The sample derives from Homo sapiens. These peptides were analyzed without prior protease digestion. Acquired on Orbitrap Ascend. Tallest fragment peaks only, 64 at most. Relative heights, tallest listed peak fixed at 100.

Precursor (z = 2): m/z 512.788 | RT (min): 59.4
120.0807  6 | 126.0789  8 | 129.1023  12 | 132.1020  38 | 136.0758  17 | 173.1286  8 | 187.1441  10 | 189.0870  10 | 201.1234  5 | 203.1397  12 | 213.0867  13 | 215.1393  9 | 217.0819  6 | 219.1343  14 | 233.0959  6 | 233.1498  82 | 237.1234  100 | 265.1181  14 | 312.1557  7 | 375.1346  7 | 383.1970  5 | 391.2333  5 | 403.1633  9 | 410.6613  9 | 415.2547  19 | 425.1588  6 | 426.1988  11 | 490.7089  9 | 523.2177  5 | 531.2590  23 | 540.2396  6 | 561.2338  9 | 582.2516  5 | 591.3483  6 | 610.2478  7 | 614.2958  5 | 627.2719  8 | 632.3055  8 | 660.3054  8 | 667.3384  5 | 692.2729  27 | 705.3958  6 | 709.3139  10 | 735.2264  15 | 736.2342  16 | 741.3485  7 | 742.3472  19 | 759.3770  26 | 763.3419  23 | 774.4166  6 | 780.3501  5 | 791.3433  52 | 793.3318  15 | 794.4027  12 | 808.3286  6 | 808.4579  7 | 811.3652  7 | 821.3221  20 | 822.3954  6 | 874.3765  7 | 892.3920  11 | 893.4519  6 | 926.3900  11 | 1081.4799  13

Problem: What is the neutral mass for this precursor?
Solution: M = (m/z − 1.00728) × 2 = 1023.561 Da.

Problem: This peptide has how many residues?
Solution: Residue count: 9.

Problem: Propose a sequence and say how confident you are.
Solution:
* KYVSINSTL	99%

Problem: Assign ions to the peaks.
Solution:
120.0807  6 unknown | 126.0789  8 unknown | 129.1023  12 unknown | 132.1020  38 y1 | 136.0758  17 immonium Y | 173.1286  8 unknown | 187.1441  10 unknown | 189.0870  10 unknown | 201.1234  5 unknown | 203.1397  12 unknown | 213.0867  13 unknown | 215.1393  9 y2-18 | 217.0819  6 unknown | 219.1343  14 unknown | 233.0959  6 unknown | 233.1498  82 y2 | 237.1234  100 unknown | 265.1181  14 unknown | 312.1557  7 unknown | 375.1346  7 unknown | 383.1970  5 unknown | 391.2333  5 b3 | 403.1633  9 unknown | 410.6613  9 unknown | 415.2547  19 unknown | 425.1588  6 unknown | 426.1988  11 unknown | 490.7089  9 unknown | 523.2177  5 unknown | 531.2590  23 unknown | 540.2396  6 unknown | 561.2338  9 unknown | 582.2516  5 unknown | 591.3483  6 b5 | 610.2478  7 unknown | 614.2958  5 unknown | 627.2719  8 unknown | 632.3055  8 unknown | 660.3054  8 unknown | 667.3384  5 unknown | 692.2729  27 unknown | 705.3958  6 b6 | 709.3139  10 unknown | 735.2264  15 unknown | 736.2342  16 unknown | 741.3485  7 unknown | 742.3472  19 unknown | 759.3770  26 unknown | 763.3419  23 unknown | 774.4166  6 b7-18 | 780.3501  5 unknown | 791.3433  52 unknown | 793.3318  15 unknown | 794.4027  12 unknown | 808.3286  6 unknown | 808.4579  7 unknown | 811.3652  7 unknown | 821.3221  20 unknown | 822.3954  6 unknown | 874.3765  7 unknown | 892.3920  11 unknown | 893.4519  6 unknown | 926.3900  11 unknown | 1081.4799  13 unknown

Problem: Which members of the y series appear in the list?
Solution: y1 and y2.

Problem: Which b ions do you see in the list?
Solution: b3, b5 and b6.

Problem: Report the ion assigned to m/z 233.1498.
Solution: The ion at m/z 233.1498 is y2, corresponding to the last 2 residues (TL), charge 1+.